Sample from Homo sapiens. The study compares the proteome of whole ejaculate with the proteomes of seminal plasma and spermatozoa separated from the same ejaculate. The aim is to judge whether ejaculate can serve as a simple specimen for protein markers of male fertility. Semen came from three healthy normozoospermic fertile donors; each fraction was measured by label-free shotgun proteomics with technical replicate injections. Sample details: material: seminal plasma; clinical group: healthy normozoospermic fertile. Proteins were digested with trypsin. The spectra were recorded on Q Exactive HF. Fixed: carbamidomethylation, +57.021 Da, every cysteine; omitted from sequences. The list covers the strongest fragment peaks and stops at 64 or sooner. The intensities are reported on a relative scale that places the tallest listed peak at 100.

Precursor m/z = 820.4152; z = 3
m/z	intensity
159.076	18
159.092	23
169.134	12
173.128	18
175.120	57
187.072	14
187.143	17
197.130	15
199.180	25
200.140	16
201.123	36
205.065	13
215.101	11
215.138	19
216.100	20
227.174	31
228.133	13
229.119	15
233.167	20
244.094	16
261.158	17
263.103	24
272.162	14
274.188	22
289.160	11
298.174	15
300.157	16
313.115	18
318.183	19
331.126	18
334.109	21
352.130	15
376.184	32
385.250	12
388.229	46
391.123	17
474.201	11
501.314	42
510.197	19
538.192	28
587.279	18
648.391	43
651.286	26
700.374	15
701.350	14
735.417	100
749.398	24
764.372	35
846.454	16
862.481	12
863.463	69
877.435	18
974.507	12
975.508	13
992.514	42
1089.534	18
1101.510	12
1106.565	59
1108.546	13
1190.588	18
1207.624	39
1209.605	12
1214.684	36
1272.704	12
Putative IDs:
  DAM[+15.9949]GFLLLFDLTNEQSFLNVR 99%
Mods: oxidation on M3
Calculated mass: 2458.2202 Da
Share of listed intensity explained: 74%
Bonds covered: 17 of 20
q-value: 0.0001
From protein: Ras-related protein Rab-27A (RAB27A, P51159)
Species: Homo sapiens
Marked peaks: 175.120 y1+ | 274.188 y2+ | 388.229 y3+ | 501.314 y4+ | 648.391 y5+ | 735.417 y6+ | 863.463 y7+ | 992.514 y8+ | 1106.565 y9+ | 1207.624 y10+ | 187.072 b2+ | 334.109 b3+ | 391.123 b4+ | 538.192 b5+ | 651.286 b6+ | 764.372 b7+ | 877.435 b8+ | 846.454 y7-NH3+ | 974.507 y8-H2O+ | 975.508 y8-NH3+ | 1089.534 y9-NH3+ | 1190.588 y10-NH3+ | 474.201 b5-CH4SO+ | 159.076 a2+ | 187.143 int(LT-CO) | 197.130 int(LT-H2O) | 199.180 int(LL-CO) | 200.140 int(LN-CO) | 201.123 int(DL-CO) | 205.065 int(M[+15.9949]G) | 215.138 int(LT) | 216.100 int(TN) | 227.174 int(LL) | 228.133 int(LN) | 229.119 int(DL) | 233.167 int(FL-CO) | 244.094 int(NE) | 261.158 int(FL) | 263.103 int(FD) | 318.183 int(GFL) | 352.130 int(M[+15.9949]GF)